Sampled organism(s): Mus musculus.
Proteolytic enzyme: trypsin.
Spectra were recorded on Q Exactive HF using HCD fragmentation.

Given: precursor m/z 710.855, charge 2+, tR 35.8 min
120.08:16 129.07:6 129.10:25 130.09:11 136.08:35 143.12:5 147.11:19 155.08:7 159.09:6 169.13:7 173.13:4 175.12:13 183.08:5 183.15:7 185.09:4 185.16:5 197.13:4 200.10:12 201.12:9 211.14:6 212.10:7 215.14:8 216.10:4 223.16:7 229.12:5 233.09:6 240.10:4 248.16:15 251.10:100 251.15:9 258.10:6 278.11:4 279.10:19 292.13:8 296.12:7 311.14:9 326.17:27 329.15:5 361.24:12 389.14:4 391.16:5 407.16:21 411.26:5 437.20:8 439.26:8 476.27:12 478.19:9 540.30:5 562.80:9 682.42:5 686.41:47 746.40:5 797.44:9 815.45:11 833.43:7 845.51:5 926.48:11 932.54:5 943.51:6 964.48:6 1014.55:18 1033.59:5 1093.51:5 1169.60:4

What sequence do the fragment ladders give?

Precursor m/z = 710.855, charge = 2+, neutral mass = 1419.695 Da.

y series, C-terminal end first, starting from the mass of water plus a proton (19.018):
y1 147.11: +128.09 = K
y2 248.16: +101.05 = T
y3 361.24: +113.08 = L/I
y4 476.27: +115.03 = D
y6 686.41: +210.14 = a gap that could be L/I + P
y7 815.45: +129.04 = E
y8 943.51: +128.06 = Q
y9 1014.55: +71.04 = A
How far from the last y ion to MH+? 406.15 = a stretch of undetermined residues

b series | from N-terminus | start H+ (1.007):
b2 279.10: +278.09 = a gap that could be D + Y, or F + M, or M + M(+15.99)
b3 407.16: +128.06 = Q
b4 478.19: +71.03 = A

These steps get as far as [gap 278.09]QAQE[gap 210.14]DLTK, leaving the gaps open. L is written for L/I.

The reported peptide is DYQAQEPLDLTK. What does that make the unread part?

Gap 278.09 -> DY (278.090)
Gap 210.14 -> PL (210.137)
Calculated mass 1419.688 Da; observed 1419.695 Da.

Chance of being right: 0.99
Fragment ions:
129.10 y1-H2O
130.09 y1-NH3
136.08 Imm-Y
147.11 y1
183.15 int(PL-CO)
197.13 int(LT-H2O)
200.10 int(QA)
201.12 int(LD-CO)
211.14 int(PL)
215.14 int(LT)
229.12 int(LD)
248.16 y2
251.10 a2
279.10 b2
292.13 int(YQ)
311.14 int(AQE-H2O)
326.17 int(PLD)
329.15 int(AQE)
361.24 y3
407.16 b3
439.26 int(PLDL)
476.27 y4
478.19 b4
540.30 int(PLDLT)
562.80 y10-H2O^2
686.41 y6
797.44 y7-H2O
815.45 y7
926.48 y8-NH3
943.51 y8
1014.55 y9